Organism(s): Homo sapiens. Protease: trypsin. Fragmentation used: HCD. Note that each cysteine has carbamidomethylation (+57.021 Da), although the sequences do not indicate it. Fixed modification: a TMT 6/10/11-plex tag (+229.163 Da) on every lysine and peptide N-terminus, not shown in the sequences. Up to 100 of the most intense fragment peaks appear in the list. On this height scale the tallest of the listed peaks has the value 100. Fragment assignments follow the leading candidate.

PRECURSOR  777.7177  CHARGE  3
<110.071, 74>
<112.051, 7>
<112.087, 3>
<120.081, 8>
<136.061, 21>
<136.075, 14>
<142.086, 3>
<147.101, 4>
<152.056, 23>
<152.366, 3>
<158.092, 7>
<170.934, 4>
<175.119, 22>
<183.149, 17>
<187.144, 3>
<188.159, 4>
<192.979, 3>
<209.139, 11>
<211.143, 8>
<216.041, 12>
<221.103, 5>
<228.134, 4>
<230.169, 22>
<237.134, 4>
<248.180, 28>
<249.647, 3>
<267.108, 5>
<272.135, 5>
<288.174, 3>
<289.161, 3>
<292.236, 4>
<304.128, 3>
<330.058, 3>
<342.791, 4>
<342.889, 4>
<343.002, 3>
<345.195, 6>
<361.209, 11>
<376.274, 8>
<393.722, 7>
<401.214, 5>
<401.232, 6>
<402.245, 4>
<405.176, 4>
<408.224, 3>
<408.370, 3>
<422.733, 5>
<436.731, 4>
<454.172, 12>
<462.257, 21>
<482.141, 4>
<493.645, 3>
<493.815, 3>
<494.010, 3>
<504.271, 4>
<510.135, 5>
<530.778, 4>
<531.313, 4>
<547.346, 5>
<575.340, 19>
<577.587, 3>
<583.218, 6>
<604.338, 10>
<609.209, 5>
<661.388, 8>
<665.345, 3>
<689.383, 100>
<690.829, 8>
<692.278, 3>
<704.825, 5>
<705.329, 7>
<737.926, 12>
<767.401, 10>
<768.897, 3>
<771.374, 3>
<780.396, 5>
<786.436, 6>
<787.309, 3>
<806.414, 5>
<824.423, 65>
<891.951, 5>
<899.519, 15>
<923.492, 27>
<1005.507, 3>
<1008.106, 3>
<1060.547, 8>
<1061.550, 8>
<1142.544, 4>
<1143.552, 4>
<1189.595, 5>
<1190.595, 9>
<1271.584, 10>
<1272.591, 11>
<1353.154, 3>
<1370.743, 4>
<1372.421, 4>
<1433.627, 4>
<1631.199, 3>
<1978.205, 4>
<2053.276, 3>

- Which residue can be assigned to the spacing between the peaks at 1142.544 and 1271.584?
  It works out to 129.040, which fits glutamate (E) (residue mass 129.043).

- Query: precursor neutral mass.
  Applying (m/z − 1.00728) × 3 yields 2330.131 Da.

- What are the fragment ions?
  110.071 is imm(H), 112.087 is imm(R-NH3), 136.075 is imm(Y), 158.092 is y1-NH3, 175.119 is y1, 183.149 is int PI-CO, 209.139 is int HV-CO, 211.143 is int PI, 216.041 is imm(Y(ph)), 228.134 is int IN, 230.169 is intact tag, 237.134 is int HV, 267.108 is int EH, 272.135 is y2-NH3, 289.161 is y2, 361.209 is b1, 402.245 is y3, 454.172 is int PIY(+79.97), 462.257 is b2, 510.135 is int Y(+79.97)EH, 530.778 is y9++, 547.346 is a3, 575.340 is b3, 583.218 is int PIY(+79.97)E, 604.338 is y5, 609.209 is int Y(+79.97)EHV, 661.388 is a4, 689.383 is b4, 704.825 is b9++, 705.329 is b9++ isotope, 767.401 is y6, 786.436 is b5, 806.414 is y7-H2O, 824.423 is y7, 899.519 is b6, 923.492 is y8, 1060.547 is y9, 1061.550 is y9 isotope, 1142.544 is b7, 1143.552 is b7 isotope, 1189.595 is y10, 1271.584 is b8, 1272.591 is b8 isotope

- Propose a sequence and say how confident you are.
  MTINPIY(+79.97)EHVGYTTLNR
Confidence in the match: 0.99

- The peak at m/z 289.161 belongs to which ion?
  Peak at m/z 289.161, assigned y2: the last 2 residues (NR), charge 1+.

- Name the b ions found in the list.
  b1, b2, b3, b4, b5, b6, b7, b8 and b9.